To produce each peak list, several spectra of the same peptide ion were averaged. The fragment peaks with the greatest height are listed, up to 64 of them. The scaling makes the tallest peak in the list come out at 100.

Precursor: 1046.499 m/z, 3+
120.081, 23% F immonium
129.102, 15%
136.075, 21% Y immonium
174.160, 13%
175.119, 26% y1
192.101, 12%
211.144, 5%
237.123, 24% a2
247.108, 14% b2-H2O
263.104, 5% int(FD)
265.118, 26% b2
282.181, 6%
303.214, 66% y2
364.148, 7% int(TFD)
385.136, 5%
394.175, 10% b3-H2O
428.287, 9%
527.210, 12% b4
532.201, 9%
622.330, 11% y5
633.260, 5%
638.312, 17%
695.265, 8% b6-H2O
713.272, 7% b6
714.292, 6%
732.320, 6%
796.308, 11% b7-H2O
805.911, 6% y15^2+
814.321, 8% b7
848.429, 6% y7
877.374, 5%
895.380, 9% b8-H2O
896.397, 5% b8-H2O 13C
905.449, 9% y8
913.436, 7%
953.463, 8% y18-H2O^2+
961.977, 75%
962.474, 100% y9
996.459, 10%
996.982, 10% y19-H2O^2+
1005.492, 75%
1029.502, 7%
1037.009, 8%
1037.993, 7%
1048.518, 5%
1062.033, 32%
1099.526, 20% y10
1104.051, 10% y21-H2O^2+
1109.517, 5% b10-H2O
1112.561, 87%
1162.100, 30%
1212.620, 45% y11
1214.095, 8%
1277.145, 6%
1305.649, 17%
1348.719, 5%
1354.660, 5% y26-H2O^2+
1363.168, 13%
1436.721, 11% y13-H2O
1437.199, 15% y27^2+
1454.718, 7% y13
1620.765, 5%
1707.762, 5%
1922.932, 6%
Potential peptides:
* YTFDGETVTLSPSQ[Deamidated]GVNQLHGGPEGFDKR [0.85]
* YTFDGETVTLSPSQGVN[Deamidated]QLHGGPEGFDKR [0.10]
Too few site-determining ions to place the modification firmly.
Mods: deamidation on Q14
Monoisotopic mass: 3136.4738 Da
From protein: Aldose 1-epimerase (galM, P0A9C3)
Residues: 85-113
Protein's organism: Escherichia coli
Order not shown by the fragments: Y1-T2, F3-D4, G5-E6, V8-Q14, G15-V16, N17-Q18, P23-E24, G25-D27

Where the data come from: The sample derives from Escherichia coli. Fragmentation was carried out by HCD.